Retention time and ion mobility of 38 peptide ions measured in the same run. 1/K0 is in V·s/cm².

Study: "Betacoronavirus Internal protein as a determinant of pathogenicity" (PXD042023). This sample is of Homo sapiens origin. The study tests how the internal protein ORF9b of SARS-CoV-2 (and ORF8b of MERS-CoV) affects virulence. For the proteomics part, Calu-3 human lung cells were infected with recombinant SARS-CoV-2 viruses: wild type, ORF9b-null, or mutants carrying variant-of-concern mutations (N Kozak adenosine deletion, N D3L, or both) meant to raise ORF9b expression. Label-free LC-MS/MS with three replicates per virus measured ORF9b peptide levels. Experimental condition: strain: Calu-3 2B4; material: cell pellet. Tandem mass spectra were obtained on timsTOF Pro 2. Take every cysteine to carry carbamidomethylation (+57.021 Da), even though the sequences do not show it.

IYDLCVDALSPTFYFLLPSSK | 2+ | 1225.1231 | 56.7 min | 1.322
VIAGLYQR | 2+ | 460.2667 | 22.7 min | 0.822
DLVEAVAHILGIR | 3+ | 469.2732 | 57.2 min | 0.773
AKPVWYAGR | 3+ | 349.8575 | 16.9 min | 0.692
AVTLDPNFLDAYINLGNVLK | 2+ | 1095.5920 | 56.7 min | 1.280
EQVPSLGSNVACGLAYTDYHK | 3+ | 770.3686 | 38.0 min | 1.018
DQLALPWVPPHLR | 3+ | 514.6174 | 44.9 min | 0.819
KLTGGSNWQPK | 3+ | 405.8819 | 13.7 min | 0.737
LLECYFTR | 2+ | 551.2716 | 34.6 min | 0.898
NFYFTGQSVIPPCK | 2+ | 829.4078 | 40.3 min | 1.069
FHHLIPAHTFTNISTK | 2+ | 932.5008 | 24.6 min | 1.138
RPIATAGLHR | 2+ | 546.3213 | 9.7 min | 0.883
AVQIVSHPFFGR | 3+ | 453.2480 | 32.9 min | 0.823
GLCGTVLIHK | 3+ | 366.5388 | 22.6 min | 0.722
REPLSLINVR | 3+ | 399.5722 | 30.3 min | 0.760
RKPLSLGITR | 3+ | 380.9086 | 15.7 min | 0.733
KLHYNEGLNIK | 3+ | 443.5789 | 17.1 min | 0.787
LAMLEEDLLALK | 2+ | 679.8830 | 48.9 min | 0.994
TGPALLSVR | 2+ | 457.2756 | 28.7 min | 0.818
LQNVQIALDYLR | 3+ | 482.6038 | 44.0 min | 0.808
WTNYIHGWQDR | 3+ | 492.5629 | 30.4 min | 0.814
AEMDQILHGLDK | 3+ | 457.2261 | 36.3 min | 0.779
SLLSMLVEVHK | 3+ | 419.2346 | 43.1 min | 0.757
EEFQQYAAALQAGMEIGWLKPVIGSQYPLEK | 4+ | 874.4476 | 54.4 min | 1.052
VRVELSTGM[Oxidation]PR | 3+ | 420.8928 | 18.3 min | 0.778
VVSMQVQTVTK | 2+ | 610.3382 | 23.6 min | 0.918
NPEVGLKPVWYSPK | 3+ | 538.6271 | 34.5 min | 0.919
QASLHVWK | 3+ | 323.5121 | 17.7 min | 0.710
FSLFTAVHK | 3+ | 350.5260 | 32.6 min | 0.715
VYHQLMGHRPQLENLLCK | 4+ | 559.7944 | 30.0 min | 0.898
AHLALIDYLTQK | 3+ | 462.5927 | 41.9 min | 0.729
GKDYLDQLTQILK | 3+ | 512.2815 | 45.9 min | 0.754
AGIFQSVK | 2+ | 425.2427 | 23.5 min | 0.790
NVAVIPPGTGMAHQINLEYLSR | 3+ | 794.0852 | 42.7 min | 0.954
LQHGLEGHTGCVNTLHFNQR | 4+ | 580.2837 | 21.3 min | 0.885
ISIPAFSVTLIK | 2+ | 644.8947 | 49.2 min | 0.958
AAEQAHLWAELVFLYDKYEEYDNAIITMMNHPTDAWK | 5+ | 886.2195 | 58.1 min | 1.014
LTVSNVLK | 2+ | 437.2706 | 27.9 min | 0.804